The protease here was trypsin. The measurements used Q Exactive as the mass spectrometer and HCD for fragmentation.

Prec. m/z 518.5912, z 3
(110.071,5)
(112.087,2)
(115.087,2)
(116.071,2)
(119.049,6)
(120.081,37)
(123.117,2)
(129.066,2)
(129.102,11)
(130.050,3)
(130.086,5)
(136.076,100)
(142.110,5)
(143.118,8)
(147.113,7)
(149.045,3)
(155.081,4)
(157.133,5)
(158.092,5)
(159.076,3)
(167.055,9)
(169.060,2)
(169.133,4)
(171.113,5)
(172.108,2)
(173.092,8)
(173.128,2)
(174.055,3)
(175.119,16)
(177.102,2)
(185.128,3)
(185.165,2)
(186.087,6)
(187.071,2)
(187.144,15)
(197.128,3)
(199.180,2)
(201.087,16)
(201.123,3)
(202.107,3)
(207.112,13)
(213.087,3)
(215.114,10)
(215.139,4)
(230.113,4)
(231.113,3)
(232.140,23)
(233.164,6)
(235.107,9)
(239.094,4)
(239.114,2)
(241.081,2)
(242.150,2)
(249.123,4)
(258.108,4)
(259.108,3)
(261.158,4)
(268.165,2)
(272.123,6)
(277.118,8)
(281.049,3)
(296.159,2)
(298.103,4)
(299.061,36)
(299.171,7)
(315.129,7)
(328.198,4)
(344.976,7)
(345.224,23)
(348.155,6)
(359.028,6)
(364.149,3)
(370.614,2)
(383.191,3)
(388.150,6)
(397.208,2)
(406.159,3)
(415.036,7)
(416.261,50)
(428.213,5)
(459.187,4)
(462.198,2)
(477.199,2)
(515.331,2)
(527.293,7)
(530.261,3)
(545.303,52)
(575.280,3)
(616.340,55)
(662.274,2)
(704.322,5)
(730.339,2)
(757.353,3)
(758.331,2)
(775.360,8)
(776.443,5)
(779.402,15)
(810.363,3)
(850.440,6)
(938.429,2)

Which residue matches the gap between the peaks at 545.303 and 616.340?
The difference is 71.037, which corresponds to alanine (A), residue mass 71.037.

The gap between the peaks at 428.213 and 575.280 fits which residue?
A difference of 147.067 is observed; it matches phenylalanine (F), residue mass 147.068.

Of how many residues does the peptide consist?
Peptide length = 14 residues.

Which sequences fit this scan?
LGQEFEAYAQ[Deamidated]AIGR (99%)

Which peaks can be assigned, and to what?
136.076  imm(Y)
616.340  y6
545.303  y5
416.261  y4
120.081  imm(F)
345.224  y3
232.140  y2
175.119  y1
201.087  EA internal
779.402  y7
207.112  AY-CO internal
215.114  y2-NH3
235.107  AY internal
775.360  b7
277.118  EF internal
173.092  EA-CO internal
143.118  a2
299.171  b3
315.129  GQE internal
186.087  GQ internal
850.440  y8
272.123  AQ[Deamidated]A internal
348.155  FEA internal
388.150  EFE-H2O internal
158.092  y1-NH3
428.213  b4
157.133  AI-CO internal
704.322  b6
171.113  b2
328.198  y3-NH3
258.108  QE internal
230.113  QE-CO internal
249.123  EF-CO internal
259.108  EF-H2O internal
575.280  b5
364.149  EAY internal
185.128  AI internal
757.353  b7-H2O
406.159  EFE internal
758.331  b7-NH3
477.199  EFEA internal
462.198  GQEF internal
938.429  b8
112.087  imm(R-NH3)
242.150  AIG internal

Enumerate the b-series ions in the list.
b2, b3, b4, b5, b6, b7 and b8.